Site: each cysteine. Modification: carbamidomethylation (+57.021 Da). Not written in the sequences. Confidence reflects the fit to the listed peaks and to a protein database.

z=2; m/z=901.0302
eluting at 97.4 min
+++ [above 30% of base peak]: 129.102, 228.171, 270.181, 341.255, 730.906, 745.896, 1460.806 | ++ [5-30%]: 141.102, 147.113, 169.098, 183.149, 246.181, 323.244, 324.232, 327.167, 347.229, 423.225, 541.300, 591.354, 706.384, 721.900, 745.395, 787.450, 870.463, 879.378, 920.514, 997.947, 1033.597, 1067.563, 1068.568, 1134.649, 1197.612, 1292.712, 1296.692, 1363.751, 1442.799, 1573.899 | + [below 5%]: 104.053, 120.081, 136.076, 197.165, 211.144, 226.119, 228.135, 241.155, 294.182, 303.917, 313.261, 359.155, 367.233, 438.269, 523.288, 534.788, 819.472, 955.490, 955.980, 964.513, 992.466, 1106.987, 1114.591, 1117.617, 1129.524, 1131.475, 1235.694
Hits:
* VKIPAGTTLTLDMLTVK, probability 0.99
PTMs: none; Monoisotopic mass: 1800.0431 Da; Explained intensity: 70%; Bonds covered: 14 of 16; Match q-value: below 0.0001; Residues whose order the peaks leave open: V1-K2, M13-L14
Peak labels: 104.05 M immonium, 129.10 y_1-H2O, 141.10 internal-PA-CO, 147.11 y_1, 169.10 internal-PA, 211.14 b_2-NH3, 226.12 internal-PAG, 228.17 b_2, 246.18 y_2, 313.26 a_3, 323.24 b_3-H2O, 324.23 b_3-NH3, 327.17 internal-PAGT, 341.26 b_3, 347.23 y_3, 541.30 internal-PAGTTL, 591.35 y_5, 706.38 y_6, 721.90 y_14-H2O++, 730.91 y_14++, 787.45 y_15++, 819.47 y_7, 920.51 y_8, 1033.60 y_9, 1117.62 y_10-NH3, 1134.65 y_10, 1235.69 y_11, 1292.71 y_12, 1363.75 y_13, 1442.80 y_14-H2O, 1460.81 y_14, 1573.90 y_15
Probable second peptide in the scan: VGDSMSMGNDFDVFAHIGNDTSETR, 3+, precursor 901.39. Ions: 359.16 b_4, 879.38 y_8, 992.47 y_9, 1129.52 y_10

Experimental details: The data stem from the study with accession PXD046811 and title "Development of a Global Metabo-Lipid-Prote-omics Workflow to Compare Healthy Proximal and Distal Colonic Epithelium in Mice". Sample organism: Mus musculus. Sample details: genotype: wild type; health: healthy. Cleavage enzyme: trypsin. Peptides were fragmented with HCD and the spectra were recorded on Q Exactive HF-X.